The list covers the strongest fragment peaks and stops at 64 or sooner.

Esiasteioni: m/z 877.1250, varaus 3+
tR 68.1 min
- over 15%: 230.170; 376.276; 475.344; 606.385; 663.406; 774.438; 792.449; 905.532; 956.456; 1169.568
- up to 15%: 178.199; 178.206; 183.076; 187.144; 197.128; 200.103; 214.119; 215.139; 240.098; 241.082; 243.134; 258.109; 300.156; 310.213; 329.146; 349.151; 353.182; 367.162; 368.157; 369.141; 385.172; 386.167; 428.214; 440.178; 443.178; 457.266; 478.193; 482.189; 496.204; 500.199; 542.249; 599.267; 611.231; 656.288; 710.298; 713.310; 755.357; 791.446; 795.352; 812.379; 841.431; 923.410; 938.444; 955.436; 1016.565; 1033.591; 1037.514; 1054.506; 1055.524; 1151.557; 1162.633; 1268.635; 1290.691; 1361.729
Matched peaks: 376.28 [y1 +K[TMT6plex]] | 475.34 [y2 +V] | 606.39 [y3 +M] | 663.41 [y4 +G] | 792.45 [y5 +E] | 905.53 [y6 +I] | 1033.59 [y7 +Q] | 1162.63 [y8 +E] | 1290.69 [y9 +Q] | 1361.73 [y10 +A] | 215.14 [b2 +IT] | 457.27 [b4 +LE] | 841.43 [b8] | 956.46 [b9 +D] | 1055.52 [b10 +V] | 1169.57 [b11 +N] | 1268.64 [b12 +V] | 774.44 [y5-18] | 1016.57 [y7-17] | 197.13 [b2-18] | 310.21 [b3-18] | 938.44 [b9-18] | 1037.51 [b10-18] | 187.14 [a2] | 200.10 [int(AQ)] | 214.12 [int(VN)] | 240.10 [int(QE-18)] | 243.13 [int(LE)] | 258.11 [int(QE)] | 300.16 [int(LEG)] | 329.15 [int(DVN)] | 368.16 [int(QEQ-18)] | 385.17 [int(EGPT)] | 386.17 [int(QEQ)] | 428.21 [int(DVNV)] | 443.18 [int(PTED)] | 542.25 [int(PTEDV)] | 656.29 [int(PTEDVN)] | 230.17 [tag ion]
Ranking:
- ITLEGPTEDVNVAQEQIEGMVK[TMT6plex]	very strong
Modifications: a TMT 6/10/11-plex tag on K22; Matched intensity: 83%; Backbone bonds with an ion: 16 of 21; Protein: Vigilin (Hdlbp, Q8VDJ3); Protein positions: 408-429; Protein's organism: Mus musculus; Precursor neutral mass: 2628.353 Da; Order not shown by the fragments: I1-T2, L3-E4, G5-E8

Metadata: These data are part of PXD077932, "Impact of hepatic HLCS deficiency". The sample is from Mus musculus. Sample conditions: run type: fraction series; material: liver; genotype: Hlcs floxed; time: 24 h fasted; tmt mix: eGFP-injected control and iCre-injected Hlcs liver knockout; fraction: 21. Protease used: trypsin. MS/MS on Orbitrap Fusion Lumos, fragmentation by HCD.